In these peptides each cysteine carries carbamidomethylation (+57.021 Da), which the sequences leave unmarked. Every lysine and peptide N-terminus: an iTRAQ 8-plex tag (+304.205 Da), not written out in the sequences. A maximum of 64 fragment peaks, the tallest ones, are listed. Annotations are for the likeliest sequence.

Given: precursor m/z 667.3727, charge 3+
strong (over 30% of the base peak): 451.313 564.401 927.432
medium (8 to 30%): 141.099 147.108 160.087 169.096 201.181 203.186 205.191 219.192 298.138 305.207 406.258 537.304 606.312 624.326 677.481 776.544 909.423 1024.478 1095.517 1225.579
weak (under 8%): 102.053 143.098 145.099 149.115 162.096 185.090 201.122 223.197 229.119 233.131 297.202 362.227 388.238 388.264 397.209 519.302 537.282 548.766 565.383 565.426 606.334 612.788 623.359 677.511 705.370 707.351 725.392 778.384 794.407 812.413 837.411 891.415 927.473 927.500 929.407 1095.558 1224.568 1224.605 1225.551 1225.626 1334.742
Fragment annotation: y1 (451.31), y2 (564.40), y3 (677.48), y4 (776.54), b1 (406.26), b2 (537.30), b3 (624.33), b4 (725.39), b5 (812.41), b6 (927.43), b7 (1024.48), b8 (1095.52), b9 (1224.57), b3-H2O (606.31), b4-H2O (707.35), b5-H2O (794.41), b6-H2O (909.42), int. PA (169.10), int. EV-CO (201.12), int. EV (229.12), int. PAE (298.14), E immonium (102.05)
Peptide call: TMSTSDPAEVLIK - 0.99
Calculated monoisotopic mass: 1999.1121 Da
Share of listed intensity explained: 59%
Cleavages seen: 12 of 12
Protein match: Protein LYRIC (Mtdh, Q80WJ7)
Location: 489-501
Taxon: Mus musculus
Residues the ladder does not order: none

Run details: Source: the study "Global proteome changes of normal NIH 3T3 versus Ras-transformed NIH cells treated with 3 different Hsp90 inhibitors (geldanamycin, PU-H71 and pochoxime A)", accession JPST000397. Source organism: Mus musculus. Conditions of this sample: material: cultured fibroblast cells; time: 24 h treatment; medium: DMEM with 10% fetal bovine serum; mixed in run: normal NIH-3T3 and Ras-transformed NIH-3T3 cells treated with vehicle (DMSO), geldanamycin, PU-H71 or pochoxime A. The digest was prepared with trypsin. Instrument | TripleTOF 5600.